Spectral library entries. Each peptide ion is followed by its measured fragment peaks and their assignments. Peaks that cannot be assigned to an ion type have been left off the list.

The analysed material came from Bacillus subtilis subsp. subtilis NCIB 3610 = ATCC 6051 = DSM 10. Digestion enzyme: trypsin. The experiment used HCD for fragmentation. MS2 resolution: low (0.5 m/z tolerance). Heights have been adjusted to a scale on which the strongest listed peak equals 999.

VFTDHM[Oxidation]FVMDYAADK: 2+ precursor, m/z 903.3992
262.2	838	y2
333.2	611	y3
404.1	558	y4
457.1	999	y8++
463.2	717	b4
530.2	732	y9++
567.5	572	y5
600.2	462	b5
912.4	523	y8
Chance of being right: 98%

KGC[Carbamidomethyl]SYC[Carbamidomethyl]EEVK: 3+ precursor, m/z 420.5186
246.2	506	y2
346.1	299	b3
357.2	384	y3-H2O
375.2	271	y3
433.1	780	b4
486.2	294	y4-H2O
504.2	725	y4
505.2	233	y4 isotope
578.2	264	b5-H2O
596.2	317	b5
664.2	999	y5
665.2	296	y5 isotope
Chance of being right: 99%